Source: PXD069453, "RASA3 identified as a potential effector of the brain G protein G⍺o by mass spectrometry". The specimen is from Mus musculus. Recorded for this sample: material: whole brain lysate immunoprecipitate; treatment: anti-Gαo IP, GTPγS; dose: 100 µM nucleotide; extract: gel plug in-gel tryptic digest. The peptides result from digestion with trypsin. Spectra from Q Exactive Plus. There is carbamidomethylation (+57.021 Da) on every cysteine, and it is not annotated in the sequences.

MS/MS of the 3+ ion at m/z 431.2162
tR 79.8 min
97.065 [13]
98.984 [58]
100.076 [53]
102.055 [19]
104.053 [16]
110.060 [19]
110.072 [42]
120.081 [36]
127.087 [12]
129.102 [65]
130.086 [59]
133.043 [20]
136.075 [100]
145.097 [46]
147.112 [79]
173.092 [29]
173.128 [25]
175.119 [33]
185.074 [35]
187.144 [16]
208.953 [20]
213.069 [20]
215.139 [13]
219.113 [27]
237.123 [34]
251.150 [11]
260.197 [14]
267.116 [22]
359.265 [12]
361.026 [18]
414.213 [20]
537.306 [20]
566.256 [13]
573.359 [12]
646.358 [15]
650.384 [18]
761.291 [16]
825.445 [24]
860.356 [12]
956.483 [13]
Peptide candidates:
1. ATYMDHVDVIK (99%)
PTMs: none; Elemental formula: C57H90N14O18S; Calculated monoisotopic mass: 1290.6278 Da; Mass error: -0.8 ppm; Matched intensity: 45%; Bond coverage: 7 of 10; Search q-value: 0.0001; Organism: Mus musculus; Stretches of unproven order: A1-T2, D5-H6, V7-D8
Annotated peaks:
97.065 [13] <?>
98.984 [58] <?>
100.076 [53] <?>
102.055 [19] <?>
104.053 [16] <M immonium>
110.060 [19] <?>
110.072 [42] <H immonium>
120.081 [36] <?>
127.087 [12] <?>
129.102 [65] <y1-H2O>
130.086 [59] <y1-NH3>
133.043 [20] <?>
136.075 [100] <Y immonium>
145.097 [46] <a2>
147.112 [79] <y1>
173.092 [29] <b2>
173.128 [25] <?>
175.119 [33] <?>
185.074 [35] <?>
187.144 [16] <?>
208.953 [20] <?>
213.069 [20] <?>
215.139 [13] <?>
219.113 [27] <?>
237.123 [34] <?>
251.150 [11] <?>
260.197 [14] <y2>
267.116 [22] <?>
359.265 [12] <y3>
361.026 [18] <?>
414.213 [20] <?>
537.306 [20] <?>
566.256 [13] <?>
573.359 [12] <y5>
646.358 [15] <?>
650.384 [18] <?>
761.291 [16] <?>
825.445 [24] <y7>
860.356 [12] <?>
956.483 [13] <y8>